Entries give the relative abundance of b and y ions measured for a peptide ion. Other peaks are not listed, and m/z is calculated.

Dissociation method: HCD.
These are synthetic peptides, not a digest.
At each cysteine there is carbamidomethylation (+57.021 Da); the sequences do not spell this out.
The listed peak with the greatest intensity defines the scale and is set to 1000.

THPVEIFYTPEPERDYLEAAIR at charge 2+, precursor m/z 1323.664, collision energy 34
175.119	981 = y1,
239.114	1000 = b2,
336.167	88 = b3,
430.277	768 = y4,
435.235	149 = b4,
564.278	364 = b5,
677.362	209 = b6,
835.467	802 = y7,
950.494	163 = y8,
987.493	173 = b8,
1042.028	208 = y17^2+,
1088.541	143 = b9,
1106.595	174 = y9,
1204.610	730 = y20^2+,
1314.636	267 = b11,
1332.691	195 = y11,
1811.860	254 = b15

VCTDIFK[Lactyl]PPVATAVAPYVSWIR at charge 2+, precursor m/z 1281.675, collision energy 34
175.119	56 = y1,
561.314	32 = y4,
813.954	143 = y15^2+,
920.499	175 = y7,
991.536	108 = y8,
1090.604	66 = y9,
1161.641	48 = y10,
1262.689	119 = y11,
1333.726	94 = y12,
1432.795	26 = y13,
1529.848	74 = y14,
1626.900	1000 = y15,
1827.016	54 = y16,
1974.085	25 = y17

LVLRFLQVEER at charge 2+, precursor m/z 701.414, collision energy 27
175.119	400 = y1,
213.160	140 = b2,
304.162	1000 = y2,
433.204	50 = y3,
435.782	20 = b7^2+,
482.345	80 = b4,
485.316	20 = b8^2+,
532.273	60 = y4,
595.338	20 = y9^2+,
629.413	30 = b5,
660.331	70 = y5,
742.497	60 = b6,
773.415	80 = y6,
870.556	110 = b7,
920.484	160 = y7,
969.624	120 = b8,
1098.667	750 = b9,
1227.710	280 = b10

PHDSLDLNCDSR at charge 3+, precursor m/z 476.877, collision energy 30
175.119	180 = y1,
235.119	280 = b2,
262.151	670 = y2,
269.108	70 = y4^2+,
326.129	30 = y5^2+,
333.148	180 = b6^2+,
350.146	120 = b3,
377.178	260 = y3,
437.178	280 = b4,
537.209	660 = y4,
550.262	160 = b5,
651.252	610 = y5,
665.289	1000 = b6,
666.286	200 = y11^2+,
764.336	60 = y6,
778.373	120 = b7,
879.362	70 = y7,
892.416	30 = b8

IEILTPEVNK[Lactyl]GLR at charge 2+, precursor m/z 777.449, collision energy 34
175.119	195 = y1,
243.134	518 = b2,
288.203	47 = y2,
345.224	22 = y3,
356.218	201 = b3,
492.777	113 = y8^2+,
543.301	29 = y9^2+,
570.350	19 = b5,
659.383	37 = y5,
758.452	83 = y6,
887.495	41 = y7,
984.547	1000 = y8,
1009.556	41 = b9,
1085.595	415 = y9,
1198.679	237 = y10,
1311.763	70 = y11

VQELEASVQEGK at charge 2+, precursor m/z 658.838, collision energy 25
204.134	60 = y2,
228.134	600 = b2,
333.177	70 = y3,
357.177	330 = b3,
461.235	80 = y4,
470.261	110 = b4,
545.275	10 = y10^2+,
560.304	60 = y5,
599.304	70 = b5,
609.304	130 = y11^2+,
647.336	200 = y6,
670.341	50 = b6,
718.373	330 = y7,
757.373	20 = b7,
847.416	410 = y8,
856.441	10 = b8,
960.500	370 = y9,
984.500	10 = b9,
1089.542	1000 = y10,
1113.542	20 = b10,
1217.601	20 = y11

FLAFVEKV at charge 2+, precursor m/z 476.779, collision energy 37
118.086	57 = y1,
246.181	1000 = y2,
261.160	757 = b2,
332.197	343 = b3,
375.224	486 = y3,
474.292	271 = y4,
621.361	186 = y5,
692.398	300 = y6,
805.482	71 = y7

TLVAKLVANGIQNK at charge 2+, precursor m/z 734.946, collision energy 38
147.113	200 = y1,
215.139	1000 = b2,
261.156	200 = y2,
314.207	330 = b3,
385.245	120 = b4,
389.214	150 = y3,
559.320	130 = y5,
626.424	140 = b6,
673.363	120 = y6,
744.400	240 = y7,
843.468	270 = y8,
956.552	160 = y9,
967.594	50 = b10,
1084.647	110 = y10,
1155.684	80 = y11

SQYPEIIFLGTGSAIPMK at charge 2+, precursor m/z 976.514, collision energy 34
147.113	187 = y1,
216.098	899 = b2,
278.153	154 = y2,
375.206	1000 = y3,
379.161	136 = b3,
488.290	89 = y4,
559.327	49 = y5,
646.359	48 = y6,
703.381	37 = y7,
718.341	57 = b6,
804.428	62 = y8,
974.534	197 = y10,
1121.602	327 = y11,
1234.686	243 = y12,
1347.771	51 = y13,
1476.813	38 = y14,
1573.866	197 = y15

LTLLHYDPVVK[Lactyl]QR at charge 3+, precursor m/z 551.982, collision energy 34
175.119	375 = y1,
215.139	178 = b2,
301.685	27 = y4^2+,
303.178	129 = y2,
328.223	24 = b3,
399.745	49 = y6^2+,
428.732	29 = b7^2+,
477.258	23 = b8^2+,
503.294	480 = y3,
578.366	55 = b5,
602.362	1000 = y4,
607.320	199 = y9^2+,
663.862	39 = y10^2+,
701.430	105 = y5,
720.404	33 = y11^2+,
741.429	44 = b6,
770.928	71 = y12^2+,
798.483	624 = y6,
856.456	332 = b7,
913.510	156 = y7,
953.509	100 = b8,
1052.578	75 = b9,
1076.573	278 = y8,
1213.632	60 = y9

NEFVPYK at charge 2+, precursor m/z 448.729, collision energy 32
147.113	200 = y1,
244.093	110 = b2,
310.176	200 = y2,
391.161	70 = b3,
407.229	1000 = y3,
506.297	190 = y4,
653.366	110 = y5,
782.408	30 = y6